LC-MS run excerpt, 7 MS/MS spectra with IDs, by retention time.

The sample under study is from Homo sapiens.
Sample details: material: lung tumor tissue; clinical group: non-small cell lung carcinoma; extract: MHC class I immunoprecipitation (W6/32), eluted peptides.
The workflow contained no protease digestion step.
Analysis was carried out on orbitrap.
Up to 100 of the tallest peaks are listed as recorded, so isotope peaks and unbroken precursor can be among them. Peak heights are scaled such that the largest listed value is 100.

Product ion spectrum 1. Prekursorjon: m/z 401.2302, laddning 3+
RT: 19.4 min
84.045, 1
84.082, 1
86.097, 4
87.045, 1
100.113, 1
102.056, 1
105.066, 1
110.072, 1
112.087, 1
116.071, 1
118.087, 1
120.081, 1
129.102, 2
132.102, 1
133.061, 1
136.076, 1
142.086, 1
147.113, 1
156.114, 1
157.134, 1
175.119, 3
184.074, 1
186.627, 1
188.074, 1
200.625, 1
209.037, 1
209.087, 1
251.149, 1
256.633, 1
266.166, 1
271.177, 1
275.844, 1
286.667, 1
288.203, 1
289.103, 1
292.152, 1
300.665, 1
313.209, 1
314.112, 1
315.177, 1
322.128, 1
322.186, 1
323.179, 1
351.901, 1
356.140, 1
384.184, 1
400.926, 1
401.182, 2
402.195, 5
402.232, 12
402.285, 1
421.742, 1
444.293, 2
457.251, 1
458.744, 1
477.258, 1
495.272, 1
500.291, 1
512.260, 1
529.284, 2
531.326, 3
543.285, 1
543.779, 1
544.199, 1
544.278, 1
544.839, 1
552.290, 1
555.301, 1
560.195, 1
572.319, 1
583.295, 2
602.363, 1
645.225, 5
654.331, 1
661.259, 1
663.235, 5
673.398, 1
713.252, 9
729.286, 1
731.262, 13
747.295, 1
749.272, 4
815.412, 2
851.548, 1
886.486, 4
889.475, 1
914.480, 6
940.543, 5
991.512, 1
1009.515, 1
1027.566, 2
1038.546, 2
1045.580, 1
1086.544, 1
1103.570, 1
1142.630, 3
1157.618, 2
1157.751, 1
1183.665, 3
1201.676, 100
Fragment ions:
ion	m/z
y1 +R	175.119
y2 +L	288.203
y4 +GV	444.293
y5 +S	531.326
y5²⁺	266.166
y6 +A	602.363
y7 +A	673.398
y9 +SE	889.475
y10 +R	1045.580
b2 +RR	313.209
b3²⁺ +S	200.625
b4 +E	529.284
b5²⁺ +A	300.665
b8 +ASG	815.412
b9 +V	914.480
b10 +L	1027.566
y2-NH3	271.177
b4-NH3	512.260
b4-NH3²⁺	256.633
b5-NH3	583.295
b5-NH3²⁺	292.152
b6-NH3	654.331
a9	886.486
p	1201.676
immonium E-H2O	84.045
immonium L/I	86.097
immonium E	102.056
immonium R-NH3	112.087
Suggested sequence: RRSEAASGVLR
Probability correct: 0.90
Alternative assignments: none close
Monoisotopic mass: 1200.6687 Da
Bond coverage: 10 of 10

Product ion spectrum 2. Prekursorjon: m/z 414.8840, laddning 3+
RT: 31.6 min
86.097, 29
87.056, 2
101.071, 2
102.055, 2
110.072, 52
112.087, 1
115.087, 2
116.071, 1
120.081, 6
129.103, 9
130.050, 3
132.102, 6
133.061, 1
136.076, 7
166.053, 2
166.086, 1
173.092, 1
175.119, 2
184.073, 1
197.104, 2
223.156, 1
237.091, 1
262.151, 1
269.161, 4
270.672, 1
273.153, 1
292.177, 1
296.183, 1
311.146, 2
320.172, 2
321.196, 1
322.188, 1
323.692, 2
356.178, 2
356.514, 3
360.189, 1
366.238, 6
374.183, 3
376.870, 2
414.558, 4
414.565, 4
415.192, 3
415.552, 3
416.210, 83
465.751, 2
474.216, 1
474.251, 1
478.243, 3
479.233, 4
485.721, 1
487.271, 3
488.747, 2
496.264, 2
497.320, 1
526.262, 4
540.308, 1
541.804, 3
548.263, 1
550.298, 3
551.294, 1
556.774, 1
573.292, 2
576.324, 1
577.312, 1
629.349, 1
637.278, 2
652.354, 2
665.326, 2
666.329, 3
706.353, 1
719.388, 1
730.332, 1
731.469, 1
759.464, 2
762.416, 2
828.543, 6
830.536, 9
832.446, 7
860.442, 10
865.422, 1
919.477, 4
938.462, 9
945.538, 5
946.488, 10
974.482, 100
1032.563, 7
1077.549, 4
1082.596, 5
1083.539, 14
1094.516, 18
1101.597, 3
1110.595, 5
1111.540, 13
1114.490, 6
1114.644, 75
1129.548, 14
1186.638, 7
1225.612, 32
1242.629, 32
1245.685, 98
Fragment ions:
ion	m/z
y1 +I	132.102
y2 +H	269.161
b4	573.292
b6²⁺ +SS	374.183
b7 +I	860.442
b8 +N	974.482
b9 +H	1111.540
b2-NH3	296.183
b6-NH3	730.332
b8-NH3²⁺	479.233
b9-NH3	1094.516
a7	832.446
a8	946.488
p	1242.629
immonium L/I	86.097
immonium N	87.056
immonium E	102.055
immonium H	110.072
immonium R-NH3	112.087
Suggested sequence: RRMESSINHI
Probability correct: 0.99
Alternative assignments: none close
Monoisotopic mass: 1241.6299 Da
Bond coverage: 5 of 9

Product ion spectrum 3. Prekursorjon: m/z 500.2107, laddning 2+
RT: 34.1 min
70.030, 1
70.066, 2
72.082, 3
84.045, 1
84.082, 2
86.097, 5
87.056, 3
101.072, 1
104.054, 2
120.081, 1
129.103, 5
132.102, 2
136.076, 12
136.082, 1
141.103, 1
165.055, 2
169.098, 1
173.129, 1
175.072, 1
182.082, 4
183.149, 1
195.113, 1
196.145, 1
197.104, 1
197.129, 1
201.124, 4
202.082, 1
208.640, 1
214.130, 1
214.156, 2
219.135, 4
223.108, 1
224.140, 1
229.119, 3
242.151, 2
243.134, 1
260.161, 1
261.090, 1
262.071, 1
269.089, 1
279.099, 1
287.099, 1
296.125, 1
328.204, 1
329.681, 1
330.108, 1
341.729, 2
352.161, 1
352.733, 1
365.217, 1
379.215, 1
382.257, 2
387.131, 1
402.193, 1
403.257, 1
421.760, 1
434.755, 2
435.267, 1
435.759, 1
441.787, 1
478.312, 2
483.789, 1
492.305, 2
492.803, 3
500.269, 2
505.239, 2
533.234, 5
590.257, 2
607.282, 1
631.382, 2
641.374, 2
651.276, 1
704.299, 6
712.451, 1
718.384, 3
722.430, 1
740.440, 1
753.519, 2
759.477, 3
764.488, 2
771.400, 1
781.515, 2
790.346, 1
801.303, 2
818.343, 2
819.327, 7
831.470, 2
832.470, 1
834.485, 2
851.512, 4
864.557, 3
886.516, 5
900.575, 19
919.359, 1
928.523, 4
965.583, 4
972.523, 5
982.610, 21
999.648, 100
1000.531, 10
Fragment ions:
ion	m/z
y1 +Y	182.082
y2 +N	296.125
b2 +GR	214.130
b4 +MG	402.193
b5 +M	533.234
b6 +G	590.257
b7 +N	704.299
b8 +N	818.343
y2-NH3	279.099
b2-NH3	197.104
a5	505.239
a8	790.346
immonium N	87.056
immonium M	104.054
immonium Y	136.076
Suggested sequence: GRMGMGNNY
Probability correct: 0.90
Alternative assignments: none close
Monoisotopic mass: 998.4062 Da
Bond coverage: 6 of 8

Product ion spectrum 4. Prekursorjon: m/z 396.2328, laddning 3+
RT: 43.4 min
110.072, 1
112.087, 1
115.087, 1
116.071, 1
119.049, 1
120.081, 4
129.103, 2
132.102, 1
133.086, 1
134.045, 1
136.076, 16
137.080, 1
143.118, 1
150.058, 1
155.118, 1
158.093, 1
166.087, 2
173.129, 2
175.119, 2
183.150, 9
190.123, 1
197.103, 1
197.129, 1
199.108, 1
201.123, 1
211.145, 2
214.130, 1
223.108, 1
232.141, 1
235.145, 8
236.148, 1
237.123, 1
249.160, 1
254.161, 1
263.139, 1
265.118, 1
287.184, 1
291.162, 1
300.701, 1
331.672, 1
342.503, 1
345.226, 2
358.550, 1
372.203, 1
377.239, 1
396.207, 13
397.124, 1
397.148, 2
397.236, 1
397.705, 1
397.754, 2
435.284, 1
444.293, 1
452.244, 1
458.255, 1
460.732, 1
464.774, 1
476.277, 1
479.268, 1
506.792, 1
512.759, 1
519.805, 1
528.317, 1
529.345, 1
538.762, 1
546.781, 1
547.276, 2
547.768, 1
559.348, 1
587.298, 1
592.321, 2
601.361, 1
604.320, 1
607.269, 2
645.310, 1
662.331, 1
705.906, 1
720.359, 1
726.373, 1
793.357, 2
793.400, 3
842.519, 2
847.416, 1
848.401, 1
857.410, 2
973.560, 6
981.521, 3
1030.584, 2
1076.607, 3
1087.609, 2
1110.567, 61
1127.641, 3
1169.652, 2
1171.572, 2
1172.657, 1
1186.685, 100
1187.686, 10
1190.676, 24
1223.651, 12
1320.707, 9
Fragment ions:
ion	m/z
y1 +R	175.119
y2 +G	232.141
y3 +I	345.226
y4 +V	444.293
y5²⁺ +R	300.701
y7 +LE	842.519
y8 +M	973.560
b2 +GR	214.130
b4 +ML	458.255
b5 +E	587.298
b6²⁺ +R	372.203
b9²⁺ +VIG	506.792
y1-NH3	158.093
b2-NH3	197.103
b6-NH3	726.373
p	1186.685
immonium R-NH3	112.087
p iso1	1187.686
Suggested sequence: GRMLERVIGR
Probability correct: 0.90
Alternative assignments: none close
Monoisotopic mass: 1185.6764 Da
Bond coverage: 8 of 9

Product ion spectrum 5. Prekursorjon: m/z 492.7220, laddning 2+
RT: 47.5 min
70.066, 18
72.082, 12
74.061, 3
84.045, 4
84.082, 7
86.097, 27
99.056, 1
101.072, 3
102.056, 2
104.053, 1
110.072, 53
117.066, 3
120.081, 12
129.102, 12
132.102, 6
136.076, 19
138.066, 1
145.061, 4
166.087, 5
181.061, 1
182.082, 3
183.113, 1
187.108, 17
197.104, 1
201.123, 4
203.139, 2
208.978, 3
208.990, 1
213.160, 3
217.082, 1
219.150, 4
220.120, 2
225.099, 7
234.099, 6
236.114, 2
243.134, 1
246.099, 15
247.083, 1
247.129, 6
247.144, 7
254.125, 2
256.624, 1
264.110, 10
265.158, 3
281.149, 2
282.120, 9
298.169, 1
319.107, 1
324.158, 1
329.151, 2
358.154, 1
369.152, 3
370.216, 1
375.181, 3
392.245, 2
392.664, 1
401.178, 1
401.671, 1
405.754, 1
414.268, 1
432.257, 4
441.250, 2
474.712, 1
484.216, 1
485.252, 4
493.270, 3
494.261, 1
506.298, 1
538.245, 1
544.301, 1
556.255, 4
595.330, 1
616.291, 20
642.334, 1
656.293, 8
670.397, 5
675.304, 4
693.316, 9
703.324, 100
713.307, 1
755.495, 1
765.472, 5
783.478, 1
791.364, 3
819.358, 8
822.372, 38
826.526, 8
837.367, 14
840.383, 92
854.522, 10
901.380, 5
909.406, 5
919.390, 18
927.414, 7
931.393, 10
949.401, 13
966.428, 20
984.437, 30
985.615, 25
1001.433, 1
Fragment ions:
ion	m/z
y1 +F	166.087
y2 +Y	329.151
y3 +R	485.252
y4 +M	616.291
y5 +S	703.324
y6 +H	840.383
y7 +S	927.414
b2 +GS	145.061
b3 +H	282.120
b4 +S	369.152
b6 +MR	656.293
b7 +Y	819.358
y6-H2O	822.372
y7-H2O	909.406
b3-H2O	264.110
b7-H2O²⁺	401.178
b7-NH3²⁺	401.671
a2	117.066
a3	254.125
a7	791.364
p	984.437
SH-CO internal	197.104
SH internal	225.099
SMR internal	375.181
SMRY internal	538.245
immonium M	104.053
immonium H	110.072
immonium F	120.081
immonium Y	136.076
Suggested sequence: GSHSMRYF
Probability correct: 0.99
Alternative assignments: none close
Monoisotopic mass: 983.4283 Da
Bond coverage: 7 of 7

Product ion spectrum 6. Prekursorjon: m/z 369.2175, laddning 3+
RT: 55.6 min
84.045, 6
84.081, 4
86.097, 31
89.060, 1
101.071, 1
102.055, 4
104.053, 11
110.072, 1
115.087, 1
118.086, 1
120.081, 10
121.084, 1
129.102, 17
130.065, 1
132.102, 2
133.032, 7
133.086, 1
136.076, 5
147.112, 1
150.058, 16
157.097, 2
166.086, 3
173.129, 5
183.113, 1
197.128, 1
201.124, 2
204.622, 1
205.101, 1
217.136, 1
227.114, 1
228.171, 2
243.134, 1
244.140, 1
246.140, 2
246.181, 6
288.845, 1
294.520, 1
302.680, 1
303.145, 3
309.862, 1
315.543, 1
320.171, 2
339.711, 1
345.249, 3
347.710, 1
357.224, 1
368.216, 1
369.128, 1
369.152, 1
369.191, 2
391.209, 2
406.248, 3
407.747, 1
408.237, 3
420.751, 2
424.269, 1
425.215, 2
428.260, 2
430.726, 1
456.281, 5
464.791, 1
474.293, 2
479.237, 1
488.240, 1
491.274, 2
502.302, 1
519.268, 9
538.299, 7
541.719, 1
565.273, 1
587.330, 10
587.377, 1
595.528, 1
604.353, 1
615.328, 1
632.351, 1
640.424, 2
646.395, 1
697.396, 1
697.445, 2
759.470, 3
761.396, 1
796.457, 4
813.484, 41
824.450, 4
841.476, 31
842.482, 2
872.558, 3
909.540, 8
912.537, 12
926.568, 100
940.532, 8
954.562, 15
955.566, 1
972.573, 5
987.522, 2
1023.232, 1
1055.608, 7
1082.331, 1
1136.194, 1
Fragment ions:
ion	m/z
y1 +V	118.086
y2 +K	246.181
y3 +V	345.249
y3²⁺	173.129
y4 +E	474.293
y5 +L	587.377
b2 +YR	320.171
b3 +A	391.209
b4 +Q	519.268
b5 +L	632.351
b6 +E	761.396
y2-H2O	228.171
y4-H2O	456.281
b2-NH3	303.145
b5-NH3	615.328
a4	491.274
a5	604.353
immonium E-H2O	84.045
immonium K-NH3	84.081
immonium L/I	86.097
immonium Q	101.071
immonium E	102.055
immonium Y	136.076
Suggested sequence: YRAQLEVKV
Probability correct: 0.99
Alternative assignments: none close
Monoisotopic mass: 1104.6291 Da
Bond coverage: 7 of 8
Likely also present: SRLAIRNEF (3+, m/z 369.21): y1 166.086, b2 244.140, b3 357.224, b4 428.260, y4 565.273, b6 697.445, b8 940.532

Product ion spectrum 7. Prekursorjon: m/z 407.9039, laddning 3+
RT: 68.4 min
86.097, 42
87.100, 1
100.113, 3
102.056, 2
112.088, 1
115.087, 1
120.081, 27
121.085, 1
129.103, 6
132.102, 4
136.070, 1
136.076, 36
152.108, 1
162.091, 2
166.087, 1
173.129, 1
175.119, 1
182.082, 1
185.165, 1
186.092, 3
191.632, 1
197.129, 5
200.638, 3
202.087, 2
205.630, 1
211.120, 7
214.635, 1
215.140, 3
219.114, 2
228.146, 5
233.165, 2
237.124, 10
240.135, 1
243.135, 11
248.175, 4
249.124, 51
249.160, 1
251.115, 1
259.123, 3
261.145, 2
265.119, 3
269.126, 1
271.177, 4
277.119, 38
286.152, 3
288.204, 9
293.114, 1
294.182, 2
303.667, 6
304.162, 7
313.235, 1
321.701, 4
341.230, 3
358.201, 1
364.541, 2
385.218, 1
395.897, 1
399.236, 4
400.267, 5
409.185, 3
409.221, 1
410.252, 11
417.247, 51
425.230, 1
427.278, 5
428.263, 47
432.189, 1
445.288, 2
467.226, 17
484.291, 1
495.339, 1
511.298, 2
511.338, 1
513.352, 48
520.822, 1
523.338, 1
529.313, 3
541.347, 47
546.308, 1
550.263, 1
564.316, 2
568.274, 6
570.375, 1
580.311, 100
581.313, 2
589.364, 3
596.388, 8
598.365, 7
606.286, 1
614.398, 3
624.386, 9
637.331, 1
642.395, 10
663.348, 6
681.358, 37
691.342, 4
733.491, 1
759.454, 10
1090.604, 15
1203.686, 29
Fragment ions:
ion	m/z
y1 +L	132.102
y2 +R	288.204
y3 +E	417.247
y4 +Y	580.311
y5 +T	681.358
b2 +AR	228.146
b3 +L	341.230
b4 +S	428.263
b4²⁺	214.635
b5 +L	541.347
b5²⁺	271.177
b6 +T	642.395
b6²⁺	321.701
b9 +YER	1090.604
y3-H2O	399.236
y5-H2O	663.348
b2-NH3	211.120
b4-H2O	410.252
b4-H2O²⁺	205.630
b5-H2O	523.338
b6-H2O	624.386
a3	313.235
a4	400.267
a5	513.352
a6	614.398
LT-H2O internal	197.129
LT internal	215.140
TY-CO internal	237.124
TY internal	265.119
ER internal	286.152
YE internal	293.114
TYER internal	550.263
immonium L/I	86.097
immonium E	102.056
immonium R-NH3	112.088
immonium Y	136.076
immonium L/I iso1	87.100
y4 iso1	581.313
Suggested sequence: ARLSLTYERL
Probability correct: 0.99
Alternative assignments: none close
Monoisotopic mass: 1220.6877 Da
Bond coverage: 8 of 9